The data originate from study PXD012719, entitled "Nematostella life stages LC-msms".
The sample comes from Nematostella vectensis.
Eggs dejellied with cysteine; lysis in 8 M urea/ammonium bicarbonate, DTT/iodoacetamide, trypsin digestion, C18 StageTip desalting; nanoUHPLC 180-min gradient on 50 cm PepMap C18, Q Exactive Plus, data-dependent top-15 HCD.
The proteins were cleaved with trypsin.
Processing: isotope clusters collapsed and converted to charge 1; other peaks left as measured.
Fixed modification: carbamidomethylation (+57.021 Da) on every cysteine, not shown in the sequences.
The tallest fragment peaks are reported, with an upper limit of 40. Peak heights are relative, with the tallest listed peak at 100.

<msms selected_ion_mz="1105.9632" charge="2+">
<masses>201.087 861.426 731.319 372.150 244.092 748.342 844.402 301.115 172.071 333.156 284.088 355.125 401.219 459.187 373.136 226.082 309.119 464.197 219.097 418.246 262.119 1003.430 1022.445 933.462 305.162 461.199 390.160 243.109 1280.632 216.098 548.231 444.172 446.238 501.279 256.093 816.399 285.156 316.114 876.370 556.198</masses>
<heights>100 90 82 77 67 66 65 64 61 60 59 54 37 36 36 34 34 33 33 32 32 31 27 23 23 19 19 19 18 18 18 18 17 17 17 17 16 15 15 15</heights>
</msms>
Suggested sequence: IGFGAMGNLCGQNNDNSAGNEA 0.90
PTMs: only the fixed ones
Formula: C87H135N29O35S2
Calculated mass: 2209.9117 Da
Backbone bonds with an ion: 7 of 21
Taxon: Nematostella vectensis
Termini: one end was not made by the enzyme
Fragment ions: 219.097 y2, 390.160 y4, 461.199 y5, 548.231 y6, 446.238 b5, 748.342 b8, 861.426 b9, 201.087 y2-H2O, 316.114 y3-NH3, 372.150 y4-H2O, 373.136 y4-NH3, 444.172 y5-NH3, 731.319 b8-NH3, 844.402 b9-NH3, 418.246 a5, 172.071 int GN, 216.098 int SAG, 226.082 int NE-H2O, 243.109 int QN, 244.092 int NE, 262.119 int GFG, 285.156 int GNL, 301.115 int GNE, 333.156 int GFGA